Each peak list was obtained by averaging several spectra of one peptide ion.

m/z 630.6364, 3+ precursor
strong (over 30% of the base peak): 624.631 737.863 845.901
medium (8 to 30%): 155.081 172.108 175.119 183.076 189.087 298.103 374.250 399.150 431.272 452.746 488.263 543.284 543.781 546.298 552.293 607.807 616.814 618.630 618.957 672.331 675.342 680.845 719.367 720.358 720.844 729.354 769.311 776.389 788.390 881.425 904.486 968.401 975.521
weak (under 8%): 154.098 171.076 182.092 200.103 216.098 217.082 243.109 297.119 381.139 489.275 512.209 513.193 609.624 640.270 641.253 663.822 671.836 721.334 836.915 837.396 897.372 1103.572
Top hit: QADTNQEQAKTEDAK[Carbamidomethyl]R
Match confidence: 0.45
Alternative assignments: QADTNQEQAKTED[Carbamidomethyl]AKR, 0.25; QADTNQEQAKTE[Carbamidomethyl]DAKR, 0.25
Source protein: Sec-independent protein translocase protein TatA (tatA, P69428)
Species: Escherichia coli
Peak identities (first sequence): 624.631 is prec-H2O^3+ | 845.901 is y14^2+ | 737.863 is y12^2+ | 672.331 is y11-NH3^2+ | 776.389 is y6 | 616.814 is y10^2+ | 175.119 is y1 | 904.486 is y7 | 788.390 is y13^2+ | 172.108 is a2 | 488.263 is y8^2+ | 729.354 is y12-NH3^2+ | 183.076 is b2-NH3 | 680.845 is y11^2+ | 975.521 is y8 | 543.781 is y9-NH3^2+ | 431.272 is y3 | 607.807 is y10-H2O^2+ | 881.425 is y15^2+ | 189.087 is internal-DT-CO | 399.150 is b4-NH3 | 452.746 is y7^2+ | 543.284 is y9-H2O^2+ | 546.298 is y4 | 298.103 is b3-NH3 | 675.342 is y5 | 552.293 is y9^2+ | 968.401 is b9-H2O | 769.311 is b7-H2O | 641.253 is b6-NH3 | 671.836 is y11-H2O^2+ | 1103.572 is y9 | 182.092 is b2-H2O | 200.103 is b2 | 837.396 is y14-NH3^2+ | 216.098 is internal-TN | 217.082 is internal-DT | 640.270 is b6-H2O | 897.372 is b8-H2O | 513.193 is b5-NH3 | 512.209 is b5-H2O | 243.109 is internal-NQ | 297.119 is b3-H2O

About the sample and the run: Organism: Escherichia coli. Peptide fragmentation: HCD.